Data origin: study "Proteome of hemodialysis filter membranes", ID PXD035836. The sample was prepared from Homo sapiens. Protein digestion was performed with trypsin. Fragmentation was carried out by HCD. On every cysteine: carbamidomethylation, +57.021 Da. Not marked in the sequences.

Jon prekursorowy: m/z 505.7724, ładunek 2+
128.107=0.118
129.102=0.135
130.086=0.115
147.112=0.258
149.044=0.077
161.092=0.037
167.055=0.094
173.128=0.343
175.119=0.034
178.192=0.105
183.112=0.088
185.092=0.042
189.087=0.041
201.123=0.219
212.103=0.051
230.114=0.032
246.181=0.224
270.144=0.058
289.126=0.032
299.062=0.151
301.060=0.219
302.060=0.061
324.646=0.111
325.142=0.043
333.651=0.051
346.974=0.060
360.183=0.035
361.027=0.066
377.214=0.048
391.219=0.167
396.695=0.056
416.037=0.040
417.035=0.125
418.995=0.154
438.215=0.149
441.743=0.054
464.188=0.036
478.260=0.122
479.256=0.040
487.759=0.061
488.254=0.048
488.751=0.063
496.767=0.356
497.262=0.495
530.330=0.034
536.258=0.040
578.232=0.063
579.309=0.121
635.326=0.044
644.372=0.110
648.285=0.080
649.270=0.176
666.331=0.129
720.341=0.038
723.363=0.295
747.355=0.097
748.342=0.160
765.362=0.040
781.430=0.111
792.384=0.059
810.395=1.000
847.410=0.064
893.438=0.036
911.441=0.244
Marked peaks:
147.11: y1 +K
246.18: y2 +V
530.33: y5 +NAV
644.37: y6 +N
781.43: y7 +H
391.22: y7 2+
441.74: y8 2+ +T
230.11: b2 +QT
333.65: b6 2+
765.36: b7 +V
129.10: y1-H2O
130.09: y1-NH3
212.10: b2-H2O
464.19: b4-NH3
578.23: b5-NH3
289.13: b5-H2O 2+
648.29: b6-H2O
649.27: b6-NH3
324.65: b6-H2O 2+
747.36: b7-H2O
748.34: b7-NH3
847.41: b8-NH3
496.77: p-H2O 2+
497.26: p-NH3 2+
Candidate sequences: {"QTHNNAVVK": 0.99}
Bond coverage: 7 of 8
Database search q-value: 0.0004
Protein: Hexokinase-1 (HK1, P19367)
Protein positions: 502-510
Observed mass: 1009.530 Da
Order not shown by the fragments: N5-A6
Probably co-isolated: VTSGSTTTTR, charge 2, m/z 505.76; its peaks: y1 175.12, b2 201.12, y3 377.21, y4 478.26, y5 579.31, y7 723.36, y8 810.40, y9 911.44